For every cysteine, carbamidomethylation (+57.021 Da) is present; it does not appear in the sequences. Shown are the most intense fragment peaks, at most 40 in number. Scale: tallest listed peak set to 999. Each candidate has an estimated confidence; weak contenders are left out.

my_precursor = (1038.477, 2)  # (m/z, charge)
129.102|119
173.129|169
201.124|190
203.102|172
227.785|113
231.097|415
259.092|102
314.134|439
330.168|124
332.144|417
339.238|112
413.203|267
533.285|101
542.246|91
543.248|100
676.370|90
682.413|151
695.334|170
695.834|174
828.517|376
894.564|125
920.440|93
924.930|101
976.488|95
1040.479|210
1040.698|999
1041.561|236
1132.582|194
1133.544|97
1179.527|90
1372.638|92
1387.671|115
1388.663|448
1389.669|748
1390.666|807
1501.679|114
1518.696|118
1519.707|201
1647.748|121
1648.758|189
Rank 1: TETVEEPLEEDEAAKEEK
Estimated confidence: tentative
Peak assignments: b3-H2O = 314.134; b3 = 332.144; b2 = 231.097; b4-H2O = 413.203; a2 = 203.102; internal-ETV = 330.168; y1-H2O = 129.102; y12 = 1387.671; y4 = 533.285; b5-H2O = 542.246

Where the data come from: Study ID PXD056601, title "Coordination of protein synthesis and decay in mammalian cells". Sample species: Mus musculus. Enzyme used for proteolysis: trypsin. Acquired on Orbitrap Exploris 480 with HCD.